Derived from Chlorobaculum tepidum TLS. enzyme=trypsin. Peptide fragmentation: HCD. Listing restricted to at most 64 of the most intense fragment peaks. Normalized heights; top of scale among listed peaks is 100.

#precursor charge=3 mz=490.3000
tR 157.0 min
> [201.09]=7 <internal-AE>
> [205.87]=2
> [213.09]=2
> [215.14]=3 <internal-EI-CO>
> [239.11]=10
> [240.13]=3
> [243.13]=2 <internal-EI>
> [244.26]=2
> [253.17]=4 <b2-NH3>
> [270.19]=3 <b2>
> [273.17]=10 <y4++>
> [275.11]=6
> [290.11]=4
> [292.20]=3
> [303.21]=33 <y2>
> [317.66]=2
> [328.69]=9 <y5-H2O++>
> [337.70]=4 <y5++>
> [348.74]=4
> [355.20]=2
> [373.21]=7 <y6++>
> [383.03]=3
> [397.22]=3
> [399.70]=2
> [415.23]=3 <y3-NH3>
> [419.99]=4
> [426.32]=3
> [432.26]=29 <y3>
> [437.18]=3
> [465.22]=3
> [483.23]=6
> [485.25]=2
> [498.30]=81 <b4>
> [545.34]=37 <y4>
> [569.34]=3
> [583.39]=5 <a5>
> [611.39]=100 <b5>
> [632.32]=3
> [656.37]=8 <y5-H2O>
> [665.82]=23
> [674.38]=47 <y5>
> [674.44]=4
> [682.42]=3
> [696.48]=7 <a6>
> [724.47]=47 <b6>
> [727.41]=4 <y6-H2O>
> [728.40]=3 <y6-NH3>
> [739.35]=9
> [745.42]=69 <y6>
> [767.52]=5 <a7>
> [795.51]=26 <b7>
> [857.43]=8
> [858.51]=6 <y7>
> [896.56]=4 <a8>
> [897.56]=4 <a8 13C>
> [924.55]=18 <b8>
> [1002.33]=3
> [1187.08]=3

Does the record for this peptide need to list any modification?
No modification to report.

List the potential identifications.
IRLDILAEIEKR [99%]

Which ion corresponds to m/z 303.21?
m/z 303.21 is labelled y2, which refers to the last 2 residues (KR), charge 1+.

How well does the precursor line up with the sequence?
Compared with the calculated m/z (490.2997), the error amounts to +0.6 ppm.

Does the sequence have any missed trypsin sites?
2 missed, following R2 and K11.

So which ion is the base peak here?
You are looking at b5 at m/z 611.39, which corresponds to the first 5 residues (IRLDI), charge 1+.